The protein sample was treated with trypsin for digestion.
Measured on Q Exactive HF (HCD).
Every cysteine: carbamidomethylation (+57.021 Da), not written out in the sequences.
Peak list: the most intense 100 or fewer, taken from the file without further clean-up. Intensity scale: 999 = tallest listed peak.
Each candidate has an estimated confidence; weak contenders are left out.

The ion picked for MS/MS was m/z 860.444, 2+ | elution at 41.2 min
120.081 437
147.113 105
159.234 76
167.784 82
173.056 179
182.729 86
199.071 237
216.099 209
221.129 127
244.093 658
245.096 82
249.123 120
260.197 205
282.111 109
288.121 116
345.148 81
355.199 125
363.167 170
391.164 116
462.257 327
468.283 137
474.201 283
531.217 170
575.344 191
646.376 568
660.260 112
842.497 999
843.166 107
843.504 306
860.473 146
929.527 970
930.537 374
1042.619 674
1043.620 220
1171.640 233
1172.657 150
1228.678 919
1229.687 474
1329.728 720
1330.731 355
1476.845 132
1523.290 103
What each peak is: 120.081 F immonium, 147.113 y1, 173.056 b2, 216.099 a3, 221.129 int(FT-28), 244.093 b3, 245.096 b3 iso1, 249.123 int(FT), 260.197 y2, 288.121 int(TGE), 355.199 int(SPVA), 363.167 a4, 391.164 b4, 462.257 y4, 468.283 int(PVALS), 474.201 b5-18, 531.217 b6-18, 575.344 y5, 646.376 y6, 660.260 b7-18, 842.497 y8, 843.504 y8 iso1, 929.527 y9, 930.537 y9 iso1, 1042.619 y10, 1043.620 y10 iso1, 1228.678 y12, 1229.687 y12 iso1, 1329.728 y13, 1330.731 y13 iso1
Proposed peptide: N(+0.98)GAFTGEISPVALSDLK (prob. 98%)
PTMs: deamidation on N1
Elemental formula: C76H122N18O27
Calculated monoisotopic mass: 1718.8727 Da
Matched intensity: 87%
Backbone bonds with an ion: 12 of 16
Order not fixed by the main ion series: N1-G2, G6-E7, P10-V11, S14-D15